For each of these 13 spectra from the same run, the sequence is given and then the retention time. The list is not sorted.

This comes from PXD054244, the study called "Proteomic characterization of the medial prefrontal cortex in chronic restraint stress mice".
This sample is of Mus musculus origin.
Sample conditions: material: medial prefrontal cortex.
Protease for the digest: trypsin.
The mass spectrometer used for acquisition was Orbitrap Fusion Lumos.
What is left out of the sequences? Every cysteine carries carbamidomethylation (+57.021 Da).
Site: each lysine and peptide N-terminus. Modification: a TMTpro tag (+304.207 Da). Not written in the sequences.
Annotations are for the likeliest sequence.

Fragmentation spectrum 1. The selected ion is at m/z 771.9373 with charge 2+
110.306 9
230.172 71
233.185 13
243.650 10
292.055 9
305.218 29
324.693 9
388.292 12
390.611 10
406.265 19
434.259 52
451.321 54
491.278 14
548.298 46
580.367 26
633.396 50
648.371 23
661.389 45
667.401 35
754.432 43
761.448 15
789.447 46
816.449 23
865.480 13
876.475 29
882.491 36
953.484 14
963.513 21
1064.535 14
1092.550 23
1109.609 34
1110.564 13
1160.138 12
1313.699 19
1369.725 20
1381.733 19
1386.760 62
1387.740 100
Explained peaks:
y1: 451.321
y2: 580.367
y3: 667.401
y4: 754.432
y5: 882.491
y8: 1109.609
b1: 434.259
b2: 491.278
b3: 548.298
b4: 661.389
b5: 789.447
b6: 876.475
b7: 963.513
b8: 1092.550
a1: 406.265
a4: 633.396
a5: 761.448
cleaved tag: 305.218
Leading candidate: EGGIQSSEK
Posterior probability: 0.99
tR = 23.3 min

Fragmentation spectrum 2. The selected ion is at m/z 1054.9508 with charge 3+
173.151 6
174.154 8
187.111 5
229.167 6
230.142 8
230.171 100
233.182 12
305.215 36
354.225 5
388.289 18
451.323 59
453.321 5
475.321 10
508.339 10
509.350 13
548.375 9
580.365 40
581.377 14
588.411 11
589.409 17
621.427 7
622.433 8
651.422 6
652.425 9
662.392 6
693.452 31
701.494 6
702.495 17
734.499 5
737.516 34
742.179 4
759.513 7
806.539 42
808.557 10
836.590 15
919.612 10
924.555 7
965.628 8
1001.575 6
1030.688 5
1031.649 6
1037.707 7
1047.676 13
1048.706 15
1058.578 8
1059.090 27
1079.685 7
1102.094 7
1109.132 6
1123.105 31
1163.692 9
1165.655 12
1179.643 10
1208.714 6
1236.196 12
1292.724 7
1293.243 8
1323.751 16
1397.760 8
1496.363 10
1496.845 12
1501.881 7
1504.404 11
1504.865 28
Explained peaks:
y1: 451.323
y2: 580.365
y3: 693.452
y4: 806.539
y5: 919.612
y6: 1047.676
b1: 737.516
b2: 836.590
b3: 965.628
b4: 1079.685
b5: 1208.714
b6: 1323.751
b10++: 1058.578
cleaved tag: 305.215
Leading candidate: KVENEDMNKDQILLEK
Posterior probability: 0.99
tR = 35.9 min

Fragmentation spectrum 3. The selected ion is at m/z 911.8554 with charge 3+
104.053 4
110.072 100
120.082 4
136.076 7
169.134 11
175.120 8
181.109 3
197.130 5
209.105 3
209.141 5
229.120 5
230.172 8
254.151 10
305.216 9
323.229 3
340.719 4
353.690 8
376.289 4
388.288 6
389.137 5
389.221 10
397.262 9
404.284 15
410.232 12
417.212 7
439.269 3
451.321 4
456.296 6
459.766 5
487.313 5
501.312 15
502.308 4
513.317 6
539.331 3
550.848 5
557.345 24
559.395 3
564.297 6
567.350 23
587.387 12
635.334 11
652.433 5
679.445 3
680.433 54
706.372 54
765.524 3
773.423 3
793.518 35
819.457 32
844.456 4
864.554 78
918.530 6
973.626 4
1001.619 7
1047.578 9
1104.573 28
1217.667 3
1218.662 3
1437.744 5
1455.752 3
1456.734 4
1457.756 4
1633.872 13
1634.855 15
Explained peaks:
y1: 175.120
y4: 456.296
y5: 557.345
y7: 773.423
y8: 844.456
y10: 1104.573
y11: 1217.667
y13: 1437.744
y15: 1633.872
b1: 404.284
b2: 567.350
b3: 680.433
b4: 793.518
b5: 864.554
b6: 1001.619
b6++: 501.312
b7++: 550.848
y4-NH3: 439.269
y5-H2O: 539.331
a1: 376.289
a3: 652.433
a4: 765.524
a6: 973.626
VP-CO internal: 169.134
AH-CO internal: 181.109
VP internal: 197.130
AH internal: 209.105
PVG internal: 254.151
PVGY internal: 417.212
imm H: 110.072
imm Y: 136.076
cleaved tag: 305.216
y11 13C: 1218.662
Leading candidate: VYIIAHVPVGYLPYATDTPAIR
Posterior probability: 0.99
tR = 51.9 min

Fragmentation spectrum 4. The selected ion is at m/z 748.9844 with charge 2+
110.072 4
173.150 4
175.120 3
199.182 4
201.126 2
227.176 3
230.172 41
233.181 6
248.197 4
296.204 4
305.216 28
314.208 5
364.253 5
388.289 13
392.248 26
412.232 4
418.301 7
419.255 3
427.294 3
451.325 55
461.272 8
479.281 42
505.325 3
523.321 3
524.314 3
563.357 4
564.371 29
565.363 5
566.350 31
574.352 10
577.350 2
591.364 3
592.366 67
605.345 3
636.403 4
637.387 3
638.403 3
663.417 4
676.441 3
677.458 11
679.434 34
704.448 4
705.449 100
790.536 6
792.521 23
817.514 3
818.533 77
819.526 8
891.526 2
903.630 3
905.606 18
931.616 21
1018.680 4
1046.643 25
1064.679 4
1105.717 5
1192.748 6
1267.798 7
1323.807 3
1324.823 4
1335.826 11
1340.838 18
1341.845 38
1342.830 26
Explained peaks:
y1: 451.325
y2: 566.350
y3: 679.434
y4: 792.521
y5: 905.606
y6: 1018.680
y7: 1105.717
b1: 392.248
b2: 479.281
b3: 592.366
b4: 705.449
b5: 818.533
b6: 931.616
b7: 1046.643
b2-H2O: 461.272
b3-H2O: 574.352
a1: 364.253
a3: 564.371
a4: 677.458
a5: 790.536
IL-CO internal: 199.182
SI internal: 201.126
IL internal: 227.176
SIL internal: 314.208
SILL internal: 427.294
cleaved tag: 305.216
Leading candidate: SSILLIDK
Posterior probability: 0.99
tR = 43.8 min

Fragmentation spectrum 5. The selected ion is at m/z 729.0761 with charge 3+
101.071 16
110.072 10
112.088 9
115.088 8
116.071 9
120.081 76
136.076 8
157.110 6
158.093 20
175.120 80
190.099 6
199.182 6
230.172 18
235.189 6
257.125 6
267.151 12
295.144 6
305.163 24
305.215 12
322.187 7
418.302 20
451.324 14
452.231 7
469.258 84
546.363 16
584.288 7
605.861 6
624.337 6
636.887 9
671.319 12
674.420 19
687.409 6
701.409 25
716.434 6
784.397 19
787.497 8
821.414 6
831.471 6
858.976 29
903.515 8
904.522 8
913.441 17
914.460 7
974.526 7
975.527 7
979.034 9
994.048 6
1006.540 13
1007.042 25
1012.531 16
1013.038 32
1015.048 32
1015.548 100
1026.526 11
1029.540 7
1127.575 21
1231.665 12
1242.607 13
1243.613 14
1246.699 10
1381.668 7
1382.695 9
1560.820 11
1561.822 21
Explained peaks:
y1: 175.120
y2: 322.187
y3: 469.258
y4: 584.288
y5: 671.319
y6: 784.397
y7: 913.441
y8: 1026.526
y9: 1127.575
y10: 1242.607
b1: 418.302
b2: 546.363
b3: 674.420
b4: 787.497
b8++: 636.887
b9++: 701.409
b12++: 858.976
y1-H2O: 157.110
y1-NH3: 158.093
y2-NH3: 305.163
y3-NH3: 452.231
y11-NH3: 1381.668
QQ internal: 257.125
FF-CO internal: 267.151
FF internal: 295.144
imm Q: 101.071
imm R-NH3: 112.088
imm F: 120.081
cleaved tag: 305.215
y10 13C: 1243.613
Leading candidate: LQQIRDTLEISDFFR
Posterior probability: 0.99
tR = 56.1 min

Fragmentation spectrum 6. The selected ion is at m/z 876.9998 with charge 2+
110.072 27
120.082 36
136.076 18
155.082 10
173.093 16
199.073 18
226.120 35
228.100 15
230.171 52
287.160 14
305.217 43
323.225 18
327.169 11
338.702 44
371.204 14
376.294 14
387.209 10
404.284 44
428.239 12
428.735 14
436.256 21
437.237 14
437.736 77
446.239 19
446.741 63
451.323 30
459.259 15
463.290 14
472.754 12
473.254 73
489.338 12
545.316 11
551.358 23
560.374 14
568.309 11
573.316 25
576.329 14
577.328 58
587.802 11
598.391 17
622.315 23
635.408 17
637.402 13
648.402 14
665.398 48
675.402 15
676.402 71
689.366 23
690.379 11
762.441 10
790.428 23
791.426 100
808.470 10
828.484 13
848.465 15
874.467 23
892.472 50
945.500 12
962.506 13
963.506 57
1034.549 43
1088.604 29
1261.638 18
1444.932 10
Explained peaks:
y1: 451.323
y2: 598.391
y4: 828.484
y6: 1088.604
b1: 404.284
b2: 551.358
b3: 665.398
a1: 376.294
a3: 637.402
imm F: 120.082
imm Y: 136.076
cleaved tag: 305.217
Leading candidate: VFNPYTEFK
Posterior probability: 0.99
tR = 47.6 min

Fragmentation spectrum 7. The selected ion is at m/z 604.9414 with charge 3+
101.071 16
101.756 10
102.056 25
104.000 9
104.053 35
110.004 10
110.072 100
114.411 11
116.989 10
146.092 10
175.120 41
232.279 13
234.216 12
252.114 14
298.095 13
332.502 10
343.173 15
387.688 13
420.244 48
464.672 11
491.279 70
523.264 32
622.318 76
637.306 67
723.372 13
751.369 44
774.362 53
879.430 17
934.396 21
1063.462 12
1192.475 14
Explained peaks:
y1: 175.120
y4: 523.264
y5: 637.306
y6: 774.362
y6++: 387.688
y7: 934.396
b1: 420.244
b2: 491.279
b3: 622.318
b4: 751.369
b5: 879.430
y3-NH3: 343.173
a4: 723.372
CH internal: 298.095
imm Q: 101.071
imm E: 102.056
imm M: 104.053
imm H: 110.072
Leading candidate: DAMEQCHNYNAR
Posterior probability: 0.99
tR = 20.7 min

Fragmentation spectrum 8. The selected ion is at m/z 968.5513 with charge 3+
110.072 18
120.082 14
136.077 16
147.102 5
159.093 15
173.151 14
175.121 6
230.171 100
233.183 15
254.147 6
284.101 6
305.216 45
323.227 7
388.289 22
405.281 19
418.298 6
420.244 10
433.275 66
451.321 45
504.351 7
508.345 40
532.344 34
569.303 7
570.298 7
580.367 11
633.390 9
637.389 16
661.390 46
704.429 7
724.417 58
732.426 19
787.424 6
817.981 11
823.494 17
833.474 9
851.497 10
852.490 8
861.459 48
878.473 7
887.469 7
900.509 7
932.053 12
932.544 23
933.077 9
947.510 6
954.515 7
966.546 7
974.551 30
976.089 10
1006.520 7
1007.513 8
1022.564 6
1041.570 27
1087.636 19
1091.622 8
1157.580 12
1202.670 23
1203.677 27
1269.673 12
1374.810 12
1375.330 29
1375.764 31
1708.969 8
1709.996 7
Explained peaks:
y1: 451.321
y2: 508.345
y3: 637.389
y4: 724.417
y5: 823.494
y6: 954.515
y7: 1041.570
y9: 1269.673
y10++: 851.497
b1: 433.275
b2: 532.344
b3: 661.390
b4: 732.426
b5: 861.459
b6: 974.551
b7: 1087.636
b8: 1202.670
b9++: 817.981
b11++: 932.053
y11-NH3++: 900.509
b12-H2O++: 966.546
a1: 405.281
a2: 504.351
a3: 633.390
a4: 704.429
a5: 833.474
cleaved tag: 305.216
b8 13C: 1203.677
Leading candidate: QVEAELIDKLDSMVSEGK
Posterior probability: 0.99
tR = 58.5 min

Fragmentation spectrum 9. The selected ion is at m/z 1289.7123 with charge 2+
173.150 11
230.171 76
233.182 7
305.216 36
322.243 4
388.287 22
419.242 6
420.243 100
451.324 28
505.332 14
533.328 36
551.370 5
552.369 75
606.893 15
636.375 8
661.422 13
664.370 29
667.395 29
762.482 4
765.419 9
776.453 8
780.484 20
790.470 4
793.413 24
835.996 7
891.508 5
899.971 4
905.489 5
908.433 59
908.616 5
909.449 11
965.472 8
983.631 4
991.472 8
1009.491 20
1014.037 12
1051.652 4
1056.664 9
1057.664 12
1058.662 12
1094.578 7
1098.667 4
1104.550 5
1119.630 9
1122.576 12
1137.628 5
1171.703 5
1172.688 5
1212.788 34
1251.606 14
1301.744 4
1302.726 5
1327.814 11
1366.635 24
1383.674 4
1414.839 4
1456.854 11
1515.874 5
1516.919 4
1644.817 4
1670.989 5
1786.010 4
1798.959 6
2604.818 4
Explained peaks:
y1: 451.324
y2: 552.369
y3: 667.395
y4: 780.484
y5: 1212.788
y6: 1327.814
y7: 1456.854
y9: 1670.989
y9++: 835.996
y10: 1786.010
b1: 420.243
b2: 533.328
b3: 664.370
b4: 793.413
b5: 908.433
b6: 1009.491
b7: 1122.576
b8: 1251.606
b9: 1366.635
b10: 1798.959
b10++: 899.971
b12++: 1014.037
y4-H2O: 762.482
b6-H2O: 991.472
b7-H2O: 1104.550
a2: 505.332
a3: 636.375
a4: 765.419
a7: 1094.578
DKL internal: 661.422
DKLD internal: 776.453
IEDK internal: 790.470
cleaved tag: 305.216
Leading candidate: DIMEDTIEDKLDTK
Posterior probability: 0.99
tR = 47.5 min

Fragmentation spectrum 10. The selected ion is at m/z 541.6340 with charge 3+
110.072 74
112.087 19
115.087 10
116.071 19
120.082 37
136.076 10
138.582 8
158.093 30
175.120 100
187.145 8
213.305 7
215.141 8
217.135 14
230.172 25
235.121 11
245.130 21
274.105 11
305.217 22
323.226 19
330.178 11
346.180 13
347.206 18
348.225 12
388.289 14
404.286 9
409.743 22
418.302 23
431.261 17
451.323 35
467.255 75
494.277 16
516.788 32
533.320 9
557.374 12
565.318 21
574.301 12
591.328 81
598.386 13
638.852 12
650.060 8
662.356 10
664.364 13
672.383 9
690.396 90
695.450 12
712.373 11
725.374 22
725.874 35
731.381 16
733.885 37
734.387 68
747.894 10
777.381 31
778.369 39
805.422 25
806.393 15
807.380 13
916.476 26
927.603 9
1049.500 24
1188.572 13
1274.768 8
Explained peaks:
y1: 175.120
y3: 347.206
y4: 494.277
y5: 591.328
y6: 690.396
y7: 805.422
y9: 1049.500
b1: 418.302
b4++: 409.743
b5++: 467.255
b6++: 516.788
b7++: 565.318
b8++: 638.852
y1-NH3: 158.093
y3-NH3: 330.178
y5-NH3: 574.301
y6-H2O: 672.383
y10-NH3: 1188.572
b2-NH3: 557.374
b5-NH3: 916.476
PF-CO internal: 217.135
PF internal: 245.130
PFT internal: 346.180
imm R-NH3: 112.087
imm F: 120.082
cleaved tag: 305.217
Leading candidate: LREDDVPFTAR
Posterior probability: 0.99
tR = 31.8 min

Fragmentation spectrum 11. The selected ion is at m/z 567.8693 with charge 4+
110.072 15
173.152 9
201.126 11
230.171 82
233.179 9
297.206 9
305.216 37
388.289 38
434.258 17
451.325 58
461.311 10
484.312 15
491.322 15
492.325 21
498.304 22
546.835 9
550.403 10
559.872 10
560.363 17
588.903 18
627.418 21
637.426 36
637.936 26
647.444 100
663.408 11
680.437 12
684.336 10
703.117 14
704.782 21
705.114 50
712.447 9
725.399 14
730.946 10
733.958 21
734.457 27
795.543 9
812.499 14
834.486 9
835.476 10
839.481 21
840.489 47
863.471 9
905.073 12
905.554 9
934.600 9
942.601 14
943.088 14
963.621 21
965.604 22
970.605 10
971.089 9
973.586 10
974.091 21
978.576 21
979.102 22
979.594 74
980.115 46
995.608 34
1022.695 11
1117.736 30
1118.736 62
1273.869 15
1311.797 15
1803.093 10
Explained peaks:
y1: 451.325
y3: 647.444
y5++: 588.903
y6: 1273.869
y6++: 637.426
b1: 434.258
b3: 995.608
b3++: 498.304
b4++: 546.835
b3-NH3: 978.576
PPK internal: 627.418
cleaved tag: 305.216
Leading candidate: EKEPPKPVK
Posterior probability: 0.99
tR = 23.9 min

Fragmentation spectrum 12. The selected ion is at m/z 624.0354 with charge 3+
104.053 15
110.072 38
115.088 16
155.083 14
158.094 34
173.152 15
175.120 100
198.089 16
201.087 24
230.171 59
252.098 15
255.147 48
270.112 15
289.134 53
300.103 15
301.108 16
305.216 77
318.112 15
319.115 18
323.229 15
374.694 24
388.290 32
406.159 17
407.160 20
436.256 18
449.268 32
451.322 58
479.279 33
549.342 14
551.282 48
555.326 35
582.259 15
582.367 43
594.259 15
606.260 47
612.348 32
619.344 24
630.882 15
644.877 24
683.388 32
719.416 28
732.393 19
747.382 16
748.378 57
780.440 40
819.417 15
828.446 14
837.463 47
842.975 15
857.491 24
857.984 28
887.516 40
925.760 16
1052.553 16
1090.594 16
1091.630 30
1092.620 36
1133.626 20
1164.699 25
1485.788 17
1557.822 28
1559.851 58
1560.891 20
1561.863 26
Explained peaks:
y1: 451.322
y2: 582.367
y3: 719.416
y5: 887.516
b1: 436.256
b2: 551.282
b6++: 644.877
imm M: 104.053
imm H: 110.072
cleaved tag: 305.216
Leading candidate: MDKPAHMK
Posterior probability: 0.99
tR = 23.7 min

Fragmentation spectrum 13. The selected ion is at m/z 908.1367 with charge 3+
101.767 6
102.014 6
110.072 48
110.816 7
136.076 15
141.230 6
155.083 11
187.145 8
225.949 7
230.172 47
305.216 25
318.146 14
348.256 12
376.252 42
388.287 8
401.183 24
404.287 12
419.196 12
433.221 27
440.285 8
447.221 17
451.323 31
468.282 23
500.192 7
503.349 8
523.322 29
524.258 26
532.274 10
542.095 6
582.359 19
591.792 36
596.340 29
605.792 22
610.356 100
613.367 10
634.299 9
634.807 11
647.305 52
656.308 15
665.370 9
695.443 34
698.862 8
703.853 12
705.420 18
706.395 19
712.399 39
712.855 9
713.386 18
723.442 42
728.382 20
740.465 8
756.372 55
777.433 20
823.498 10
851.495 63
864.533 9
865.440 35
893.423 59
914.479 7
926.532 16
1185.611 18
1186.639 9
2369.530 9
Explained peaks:
y1: 451.323
y3: 712.399
y5: 926.532
y8: 1185.611
y10++: 706.395
b1: 468.282
b2: 596.340
b3: 756.372
b4: 893.423
b4++: 447.221
b6++: 524.258
b7++: 605.792
b8++: 656.308
b9++: 712.855
b8-H2O++: 647.305
b9-H2O++: 703.853
a1: 440.285
a3: 728.382
a4: 865.440
PGY internal: 318.146
PGYT internal: 419.196
imm H: 110.072
imm Y: 136.076
cleaved tag: 305.216
Leading candidate: YQCHPGYTLLGSDTLTCK
Posterior probability: 0.99
tR = 38.9 min